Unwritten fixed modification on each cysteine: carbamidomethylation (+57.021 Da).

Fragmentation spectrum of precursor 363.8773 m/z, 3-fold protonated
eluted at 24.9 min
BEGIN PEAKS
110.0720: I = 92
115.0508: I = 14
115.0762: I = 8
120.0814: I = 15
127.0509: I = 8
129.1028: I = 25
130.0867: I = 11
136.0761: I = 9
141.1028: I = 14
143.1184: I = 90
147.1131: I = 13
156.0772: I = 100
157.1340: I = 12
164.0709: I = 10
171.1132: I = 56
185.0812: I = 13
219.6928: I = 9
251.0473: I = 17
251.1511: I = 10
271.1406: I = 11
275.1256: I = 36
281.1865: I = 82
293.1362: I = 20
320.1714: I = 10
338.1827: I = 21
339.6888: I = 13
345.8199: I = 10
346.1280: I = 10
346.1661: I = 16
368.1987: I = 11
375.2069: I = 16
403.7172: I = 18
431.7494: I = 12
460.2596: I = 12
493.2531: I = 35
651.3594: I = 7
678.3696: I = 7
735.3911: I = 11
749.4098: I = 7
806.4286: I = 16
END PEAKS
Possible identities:
1. LGLAK(gg)SIHH (0.99)
Modified residues: a diglycine remnant of ubiquitin on K5 | Explained intensity: 59% | Bonds covered: 6 of 8 | Source protein: Small ribosomal subunit protein uS4 (RPS9, P46781) | Protein's organism: Homo sapiens | Measured neutral mass: 1088.610 Da | Termini: one end was not made by the enzyme | Order taken from the database: L1-G2, S6-I7
Peak annotations: 110.0720: imm(H) | 143.1184: a2 | 156.0772: y1 | 171.1132: b2 | 251.1511: int(IH) | 275.1256: y2-H2O | 293.1362: y2 | 320.1714: int(SIH-H2O) | 338.1827: int(SIH) | 368.1987: y5²⁺ | 403.7172: y6²⁺ | 460.2596: y7²⁺ | 493.2531: y4 | 735.3911: y5 | 806.4286: y6

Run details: The sample derives from Homo sapiens. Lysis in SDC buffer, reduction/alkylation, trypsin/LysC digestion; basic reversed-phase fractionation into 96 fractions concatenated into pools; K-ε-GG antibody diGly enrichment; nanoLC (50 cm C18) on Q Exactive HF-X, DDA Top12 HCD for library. The sample: strain: U2OS; material: cells; treatment: MG132 (proteasome inhibitor); dose: 10 µM; time: 4 h; medium: DMEM with 10% fetal bovine serum; extract: diGly (K-ε-GG) antibody enrichment; fraction: pool P2. Peptides were produced with trypsin as the protease. Fragmentation was done with HCD.